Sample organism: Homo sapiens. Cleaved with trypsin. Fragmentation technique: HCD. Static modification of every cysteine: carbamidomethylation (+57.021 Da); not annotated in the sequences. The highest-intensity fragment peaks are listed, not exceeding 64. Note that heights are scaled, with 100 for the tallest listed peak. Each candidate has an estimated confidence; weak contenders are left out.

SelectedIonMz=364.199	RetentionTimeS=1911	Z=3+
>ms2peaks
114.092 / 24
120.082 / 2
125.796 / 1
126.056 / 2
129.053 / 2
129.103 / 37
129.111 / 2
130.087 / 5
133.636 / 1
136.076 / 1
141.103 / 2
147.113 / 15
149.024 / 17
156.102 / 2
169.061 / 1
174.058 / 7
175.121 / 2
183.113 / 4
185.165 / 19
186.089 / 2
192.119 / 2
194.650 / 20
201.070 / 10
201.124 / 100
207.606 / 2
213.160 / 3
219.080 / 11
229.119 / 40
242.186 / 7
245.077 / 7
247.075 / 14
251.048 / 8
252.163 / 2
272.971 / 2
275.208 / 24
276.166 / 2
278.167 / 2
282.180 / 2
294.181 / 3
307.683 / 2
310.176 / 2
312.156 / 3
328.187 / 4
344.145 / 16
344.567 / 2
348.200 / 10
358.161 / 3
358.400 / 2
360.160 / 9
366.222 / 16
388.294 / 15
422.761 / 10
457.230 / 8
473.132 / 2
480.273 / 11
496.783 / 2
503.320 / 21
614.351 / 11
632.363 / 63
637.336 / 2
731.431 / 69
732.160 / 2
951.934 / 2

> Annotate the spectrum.
147.113 -> y1; 275.208 -> y2; 388.294 -> y3; 194.650 -> y3++; 503.320 -> y4; 252.163 -> y4++; 632.363 -> y5; 731.431 -> y6; 366.222 -> y6++; 422.761 -> y7++; 480.273 -> y8++; 247.075 -> b2; 360.160 -> b3; 129.103 -> y1-H2O; 130.087 -> y1-NH3; 614.351 -> y5-H2O; 307.683 -> y5-H2O++; 219.080 -> a2; 185.165 -> internal LV-CO; 201.124 -> internal DL-CO; 213.160 -> internal LV; 229.119 -> internal DL; 242.186 -> internal IK; 245.077 -> internal EN(deam); 328.187 -> internal DLV; 344.145 -> internal VEN(deam); 358.161 -> internal EN(deam)I; 457.230 -> internal DLVE

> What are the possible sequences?
MDLVEN(deam)IKK (confidence 99%)

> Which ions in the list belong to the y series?
y1, y2, y3, y4, y5, y6, y7 and y8.

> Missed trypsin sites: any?
n = 1; after K8.

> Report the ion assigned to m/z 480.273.
What appears at m/z 480.273 is y8++, namely the last 8 residues (DLVENIKK), charge 2+.